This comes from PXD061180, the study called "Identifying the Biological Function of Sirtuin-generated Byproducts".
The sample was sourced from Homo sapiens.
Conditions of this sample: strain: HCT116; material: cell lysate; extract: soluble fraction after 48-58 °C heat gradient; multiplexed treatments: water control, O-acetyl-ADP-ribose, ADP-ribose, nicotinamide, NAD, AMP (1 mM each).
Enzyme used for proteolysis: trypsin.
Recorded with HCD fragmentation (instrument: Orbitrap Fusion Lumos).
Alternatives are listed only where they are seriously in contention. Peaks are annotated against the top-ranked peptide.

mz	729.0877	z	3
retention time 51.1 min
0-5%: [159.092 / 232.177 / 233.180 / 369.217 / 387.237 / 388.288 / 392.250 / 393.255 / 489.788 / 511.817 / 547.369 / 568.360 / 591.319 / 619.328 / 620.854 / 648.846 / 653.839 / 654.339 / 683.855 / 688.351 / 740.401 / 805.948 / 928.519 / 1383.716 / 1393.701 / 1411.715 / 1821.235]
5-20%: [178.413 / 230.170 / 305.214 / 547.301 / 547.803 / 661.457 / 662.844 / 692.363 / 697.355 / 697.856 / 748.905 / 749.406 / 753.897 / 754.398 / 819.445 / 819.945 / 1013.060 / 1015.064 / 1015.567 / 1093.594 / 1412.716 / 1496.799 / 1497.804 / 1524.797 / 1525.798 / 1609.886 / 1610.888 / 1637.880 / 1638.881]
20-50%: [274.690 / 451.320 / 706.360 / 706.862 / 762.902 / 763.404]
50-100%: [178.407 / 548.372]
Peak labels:
y2²⁺: 274.690
cleaved tag: 305.214
b3²⁺: 369.217
y1: 451.320
b5²⁺: 489.788
b6²⁺: 547.301
b6²⁺ M+1: 547.803
y2: 548.372
b8²⁺: 619.328
b9-H2O²⁺: 653.839
b9-H2O²⁺ M+1: 654.339
y3: 661.457
b9²⁺: 662.844
b10-H2O²⁺: 697.355
b10-H2O²⁺ M+1: 697.856
b10²⁺: 706.360
b10²⁺ M+1: 706.862
b11-H2O²⁺: 753.897
b11²⁺: 762.902
b11²⁺ M+1: 763.404
b12²⁺: 819.445
b12²⁺ M+1: 819.945
b6: 1093.594
a10: 1383.716
b10-H2O: 1393.701
b10: 1411.715
b10 M+1: 1412.716
a11: 1496.799
a11 M+1: 1497.804
b11: 1524.797
b11 M+1: 1525.798
a12: 1609.886
a12 M+1: 1610.888
b12: 1637.880
b12 M+1: 1638.881
Suggested sequence: [+304.2071]-RFELQDSGSSLLPK[+304.2071], probability 0.99
Calculated monoisotopic mass: 2184.2400 Da
Matched intensity: 70%
Bonds covered: 9 of 13
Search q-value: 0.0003
From protein: von Willebrand factor A domain-containing protein 8 (VWA8, A3KMH1)
Location: 361-374
Species: Homo sapiens
Order taken from the database: R1-E3, L4-Q5, S7-G8